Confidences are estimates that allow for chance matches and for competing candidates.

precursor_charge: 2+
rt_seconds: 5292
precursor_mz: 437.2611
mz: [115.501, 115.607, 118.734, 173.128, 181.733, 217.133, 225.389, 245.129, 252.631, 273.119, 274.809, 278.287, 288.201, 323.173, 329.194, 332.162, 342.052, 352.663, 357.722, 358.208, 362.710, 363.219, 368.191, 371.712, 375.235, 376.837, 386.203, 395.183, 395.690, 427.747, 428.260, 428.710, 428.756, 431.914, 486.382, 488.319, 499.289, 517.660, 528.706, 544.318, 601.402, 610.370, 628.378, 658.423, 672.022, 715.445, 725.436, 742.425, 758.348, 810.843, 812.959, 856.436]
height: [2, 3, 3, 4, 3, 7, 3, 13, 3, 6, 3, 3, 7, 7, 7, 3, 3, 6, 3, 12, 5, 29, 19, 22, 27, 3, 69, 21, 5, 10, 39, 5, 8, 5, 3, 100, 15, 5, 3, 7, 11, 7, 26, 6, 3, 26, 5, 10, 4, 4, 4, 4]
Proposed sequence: SAGGIISRI
Assignment confidence: firm
Modified residues: none
Formula: C37H68N12O12
Calculated mass: 872.5080 Da
Precursor mass error: -0.4 ppm
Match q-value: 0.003
Protein: Tyrosine-protein kinase SYK (SYK, P43405)
Location: 285-293
Taxon: Homo sapiens
Residues whose order the peaks leave open: S1-A2
Fragment ions:
mz,ion
488.319,y4
386.203,b5
428.260,precursor-18(2+)
375.235,y3
715.445,y7
371.712,b8(2+)
368.191,b5-18
499.289,b6
358.208,y3-17
601.402,y5
742.425,b8
288.201,y2
658.423,y6
273.119,b4
362.710,b8-18(2+)

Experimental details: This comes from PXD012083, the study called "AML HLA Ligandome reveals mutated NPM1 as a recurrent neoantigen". The sample under study is from Homo sapiens. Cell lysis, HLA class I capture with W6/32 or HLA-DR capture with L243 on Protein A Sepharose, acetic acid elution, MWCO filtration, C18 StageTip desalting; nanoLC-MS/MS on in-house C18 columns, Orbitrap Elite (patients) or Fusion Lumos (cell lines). The sample: material: peripheral blood mononuclear cells; clinical group: acute myeloid leukemia; extract: HLA-bound peptides (immunoprecipitation). Digestion protocol: none (no protease). How were the ions fragmented? By CID.